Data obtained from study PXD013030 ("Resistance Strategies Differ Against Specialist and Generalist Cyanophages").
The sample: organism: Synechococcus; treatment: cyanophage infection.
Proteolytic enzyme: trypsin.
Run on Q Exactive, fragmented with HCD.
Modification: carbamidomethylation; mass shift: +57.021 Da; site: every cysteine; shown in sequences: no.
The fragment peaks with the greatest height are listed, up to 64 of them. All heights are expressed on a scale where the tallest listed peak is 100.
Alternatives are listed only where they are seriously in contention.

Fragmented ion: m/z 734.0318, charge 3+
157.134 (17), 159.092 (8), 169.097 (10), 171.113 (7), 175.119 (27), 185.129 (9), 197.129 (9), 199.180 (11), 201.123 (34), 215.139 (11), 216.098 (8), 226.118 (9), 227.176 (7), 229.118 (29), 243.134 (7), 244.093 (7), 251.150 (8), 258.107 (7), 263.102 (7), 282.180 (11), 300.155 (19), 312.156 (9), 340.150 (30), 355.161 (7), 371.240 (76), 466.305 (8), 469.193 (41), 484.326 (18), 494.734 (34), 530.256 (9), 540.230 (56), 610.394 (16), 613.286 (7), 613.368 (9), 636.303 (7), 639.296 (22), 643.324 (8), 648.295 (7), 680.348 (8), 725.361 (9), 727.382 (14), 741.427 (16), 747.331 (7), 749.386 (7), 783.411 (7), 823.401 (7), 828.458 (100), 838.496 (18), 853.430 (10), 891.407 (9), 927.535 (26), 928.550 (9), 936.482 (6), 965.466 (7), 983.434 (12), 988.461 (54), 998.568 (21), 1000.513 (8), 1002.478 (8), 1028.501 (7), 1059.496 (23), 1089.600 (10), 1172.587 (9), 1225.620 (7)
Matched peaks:
* 175.119 = y1
* 891.407 = y8
* 988.461 = y9
* 494.734 = y9^2
* 1059.496 = y10
* 530.256 = y10^2
* 1172.587 = y11
* 727.382 = y14^2
* 229.118 = b2
* 747.331 = b6
* 1028.501 = b9
* 201.123 = a2
* 1000.513 = a9
* 226.118 = internal APG
* 282.180 = internal PAL
* 466.305 = internal PALIA
Ranking:
1. DLFDQQPALIAPGGNAYTH[Oxidation]R (prob. 0.25)
2. DLFDQQPALIAP[Oxidation]GGNAYTHR (prob. 0.15)
3. another sequence or form (prob. 0.60)
The site of the modification is ambiguous.